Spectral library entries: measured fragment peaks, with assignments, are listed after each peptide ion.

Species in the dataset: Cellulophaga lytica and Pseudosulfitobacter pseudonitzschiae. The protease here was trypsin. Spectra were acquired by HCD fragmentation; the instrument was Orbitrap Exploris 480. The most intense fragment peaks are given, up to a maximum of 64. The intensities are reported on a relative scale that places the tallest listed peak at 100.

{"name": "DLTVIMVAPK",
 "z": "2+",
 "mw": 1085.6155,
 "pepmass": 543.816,
 "mzs": [120.081, 129.102, 130.065, 141.102, 147.114, 155.118, 159.092, 173.129, 183.113, 183.149, 185.128, 201.123, 213.161, 217.082, 226.155, 229.118, 244.166, 245.133, 247.111, 272.124, 272.177, 274.103, 284.162, 285.144, 300.172, 312.155, 314.208, 315.203, 327.165, 330.166, 344.202, 345.179, 365.216, 373.173, 383.228, 385.205, 395.202, 396.207, 404.261, 411.225, 414.271, 415.237, 429.235, 445.249, 514.311, 519.286, 524.305, 526.310, 534.810, 597.344, 601.331, 615.353, 632.374, 655.355, 658.396, 665.356, 672.334, 729.426, 754.417, 757.465, 844.463, 858.302, 858.512, 957.539],
 "intensities": [4.5, 8.1, 3.8, 17.7, 4.5, 2.6, 4.3, 16.4, 6.3, 2.2, 4.4, 100.0, 2.3, 2.2, 6.1, 33.0, 36.0, 4.4, 19.5, 3.4, 7.0, 6.7, 4.7, 2.2, 3.6, 28.6, 3.5, 19.9, 2.5, 16.7, 7.6, 5.2, 13.4, 5.1, 7.3, 2.9, 2.9, 4.4, 8.5, 13.0, 10.8, 4.4, 2.8, 5.0, 3.4, 6.7, 2.7, 2.9, 7.7, 3.5, 3.9, 2.2, 2.6, 2.2, 71.7, 4.0, 2.2, 31.4, 2.3, 32.5, 7.6, 2.6, 45.2, 8.7],
 "label": ["", "y1-H2O+", "", "", "y1+", "", "", "", "", "", "", "a2+", "internal-VI", "", "y2-H2O+", "b2+", "y2+", "internal-IM", "", "", "", "", "", "", "", "b3-H2O+", "internal-LTV", "y3+", "", "b3+", "internal-VIM", "", "", "", "", "", "", "", "", "b4-H2O+", "y4+", "internal-IMVA", "b4+", "internal-TVIM", "", "", "b5-H2O+", "", "prec-H2O++", "", "", "", "", "b6-H2O+", "y6+", "", "", "", "b7-H2O+", "y7+", "", "", "y8+", ""]}
How sure: 0.99

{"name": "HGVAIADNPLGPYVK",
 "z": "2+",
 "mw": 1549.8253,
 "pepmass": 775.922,
 "mzs": [110.071, 129.102, 130.087, 138.066, 143.118, 147.112, 167.093, 171.113, 195.088, 228.134, 233.129, 246.181, 261.124, 266.161, 270.182, 276.145, 290.150, 294.157, 318.146, 337.198, 365.194, 389.220, 417.214, 438.221, 450.283, 478.278, 478.357, 494.762, 506.298, 523.276, 528.283, 549.313, 563.319, 587.319, 627.348, 646.330, 663.360, 664.343, 676.402, 761.359, 766.916, 773.457, 778.384, 875.439, 886.500, 887.500, 960.523, 987.562, 988.525, 1002.525, 1027.533, 1045.542, 1047.534, 1073.563, 1150.608, 1186.652, 1187.638, 1209.612, 1257.685, 1280.647, 1305.657, 1356.753, 1404.723, 1413.773],
 "intensities": [88.2, 10.0, 5.8, 6.6, 5.1, 15.8, 5.9, 6.9, 100.0, 5.6, 15.1, 16.9, 10.5, 7.2, 5.9, 37.4, 8.9, 74.8, 14.1, 5.6, 62.7, 10.1, 6.9, 8.8, 24.6, 54.4, 4.8, 5.4, 42.9, 10.7, 4.7, 21.0, 69.8, 11.6, 5.6, 4.6, 5.9, 30.4, 5.7, 5.4, 39.0, 50.9, 45.4, 5.1, 4.9, 42.9, 7.5, 5.6, 40.7, 31.6, 5.5, 55.1, 6.5, 85.3, 4.7, 49.3, 15.0, 4.6, 85.4, 4.9, 14.1, 42.4, 8.3, 54.2],
 "label": ["imm H", "y1-H2O+", "y1-NH3+", "", "internal-VA-CO", "y1+", "a2+", "internal-VA", "b2+", "internal-GVA", "internal-PY-CO", "y2+", "internal-PY", "a3+", "", "b3-H2O+", "", "b3+", "internal-GPY", "a4+", "b4+", "", "internal-GPYV", "b9++", "a5+", "b5+", "", "b10++", "y4+", "b11++", "y10-H2O++", "b6+", "y5+", "", "internal-PLGPYV", "b7-H2O+", "", "b7+", "y6+", "b8-NH3+", "prec-H2O++", "y7+", "b8+", "b9+", "", "y8+", "a10+", "", "b10+", "y9+", "b11-H2O+", "b11+", "", "y10+", "", "y11+", "", "", "y12+", "", "b13+", "y13+", "b14+", "y14+"]}
How sure: 0.99

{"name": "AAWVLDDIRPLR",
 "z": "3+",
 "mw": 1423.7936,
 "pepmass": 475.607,
 "mzs": [115.087, 115.096, 120.081, 129.102, 130.066, 132.081, 143.082, 143.118, 159.092, 170.060, 175.119, 185.166, 186.128, 187.087, 201.123, 213.137, 213.160, 230.130, 240.134, 241.133, 258.125, 258.161, 269.130, 286.155, 319.214, 327.724, 329.162, 368.233, 383.143, 385.240, 413.241, 422.572, 429.150, 442.751, 453.717, 499.293, 499.710, 524.334, 540.315, 548.828, 549.438, 576.330, 612.261, 613.333, 629.293, 632.862, 633.356, 637.415, 641.867, 642.506, 654.440, 677.387, 712.402, 752.446, 867.466, 884.498, 980.557, 997.582],
 "intensities": [20.1, 1.2, 2.4, 2.0, 2.7, 5.6, 12.1, 2.3, 39.6, 6.8, 4.7, 3.7, 1.4, 6.8, 1.3, 1.2, 1.0, 1.9, 1.1, 4.6, 4.6, 11.8, 2.4, 5.0, 1.5, 56.2, 6.7, 1.0, 1.2, 14.4, 1.3, 12.0, 1.0, 9.1, 1.2, 68.1, 1.7, 2.1, 1.1, 100.0, 1.7, 5.9, 1.3, 1.1, 1.1, 1.4, 2.5, 1.3, 65.6, 1.7, 2.6, 9.7, 1.5, 1.8, 5.8, 1.7, 4.0, 1.3],
 "label": ["a2+", "", "", "", "", "", "b2+", "", "imm W", "", "y1+", "internal-VL-CO", "", "", "", "", "internal-VL", "internal-AW-CO", "", "", "internal-AW", "internal-WV-CO", "", "internal-WV", "y5-NH3++", "y5++", "b3+", "y3-NH3+", "", "y6++", "", "", "", "y7++", "", "y8++", "", "y4-NH3+", "y9-NH3++", "y9++", "", "", "", "", "", "y10-H2O++", "y10-NH3++", "y5-NH3+", "y10++", "", "y5+", "y11++", "", "y6-NH3+", "y7-NH3+", "y7+", "y8-NH3+", "y8+"]}
How sure: 0.99

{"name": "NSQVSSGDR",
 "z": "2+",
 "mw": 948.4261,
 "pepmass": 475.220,
 "mzs": [101.071, 129.102, 130.086, 147.113, 157.061, 157.134, 158.092, 174.087, 175.119, 183.113, 198.087, 200.139, 202.082, 211.108, 216.098, 228.134, 230.077, 246.182, 260.197, 262.140, 283.140, 295.104, 301.150, 301.188, 303.204, 305.184, 312.130, 313.113, 315.167, 329.187, 330.140, 347.167, 361.191, 365.677, 409.695, 417.712, 418.212, 434.199, 443.708, 457.290, 458.212, 465.748, 466.240, 521.232, 563.300, 593.282, 620.300, 649.334, 650.336, 703.356, 704.347, 707.333, 719.369, 720.371, 721.374, 730.352, 731.336, 748.359, 817.393, 818.386, 820.414, 834.414, 835.415, 845.376],
 "intensities": [24.6, 31.2, 7.2, 27.9, 5.5, 3.4, 3.5, 12.6, 19.3, 6.2, 11.8, 6.4, 12.7, 5.1, 20.1, 15.5, 4.5, 5.1, 10.2, 9.3, 9.1, 4.0, 5.6, 8.2, 15.0, 4.6, 10.9, 8.8, 3.5, 8.6, 22.1, 7.7, 6.7, 12.8, 6.5, 6.0, 24.8, 16.8, 4.0, 19.7, 5.2, 4.0, 16.3, 100.0, 3.1, 3.1, 77.5, 9.6, 16.4, 4.1, 3.5, 3.3, 6.1, 23.4, 41.1, 3.6, 14.6, 33.1, 6.2, 13.1, 3.8, 12.9, 49.0, 32.0],
 "label": ["imm Q", "", "", "", "", "", "y1-NH3+", "a2+", "y1+", "", "", "", "b2+", "", "", "", "", "", "", "", "", "", "", "", "", "", "b3-H2O+", "b3-NH3+", "internal-SQV", "", "b3+", "y3+", "", "y7-H2O++", "", "", "", "y4+", "", "", "", "", "", "y5+", "", "", "y6+", "", "", "", "", "", "", "", "", "y7-H2O+", "y7-NH3+", "y7+", "", "", "", "", "", ""]}
How sure: 0.99

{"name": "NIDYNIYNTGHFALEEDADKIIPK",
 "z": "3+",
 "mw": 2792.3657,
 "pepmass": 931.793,
 "mzs": [101.071, 129.102, 136.076, 147.113, 155.118, 183.113, 200.139, 226.156, 228.134, 244.166, 247.109, 265.119, 275.103, 343.162, 357.250, 393.141, 403.162, 421.173, 506.226, 598.430, 620.272, 676.905, 700.363, 701.366, 716.331, 733.354, 813.444, 828.132, 852.898, 909.433, 909.938, 914.470, 922.983, 923.473, 926.504, 927.046, 927.534, 949.481, 966.472, 1023.007, 1027.545, 1031.022, 1058.609, 1087.573, 1088.056, 1101.117, 1104.539, 1105.527, 1128.603, 1136.628, 1137.132, 1144.590, 1162.041, 1186.668, 1226.122, 1226.614, 1270.688, 1275.120, 1283.632, 1304.660, 1345.683, 1351.803, 1352.824, 1353.790],
 "intensities": [18.0, 15.4, 12.2, 8.4, 7.1, 12.5, 100.0, 6.5, 41.0, 43.0, 9.3, 11.6, 9.4, 27.6, 10.2, 7.3, 29.0, 17.2, 9.3, 7.4, 7.6, 7.3, 10.6, 14.0, 6.2, 8.0, 10.7, 6.4, 6.1, 7.6, 9.5, 6.6, 6.0, 11.3, 9.1, 6.0, 12.2, 10.1, 8.1, 9.3, 6.2, 30.1, 6.1, 12.1, 13.3, 16.4, 6.2, 8.4, 7.4, 20.5, 38.0, 16.4, 12.8, 17.3, 11.1, 19.0, 6.4, 6.6, 32.6, 8.1, 6.5, 7.0, 18.9, 21.2],
 "label": ["", "y1-H2O+", "imm Y", "y1+", "", "", "a2+", "y2-H2O+", "b2+", "y2+", "", "", "", "b3+", "y3+", "internal-DYN", "", "", "b4+", "y5+", "b5+", "", "", "", "b6-NH3+", "b6+", "y14++", "", "", "", "", "", "", "", "", "", "", "y17++", "", "", "", "y18++", "", "y19++", "", "", "", "", "", "", "", "y20++", "", "", "y21++", "y21++ isotope", "y11+", "y22-NH3++", "y22++", "", "", "", "", ""]}
How sure: 0.90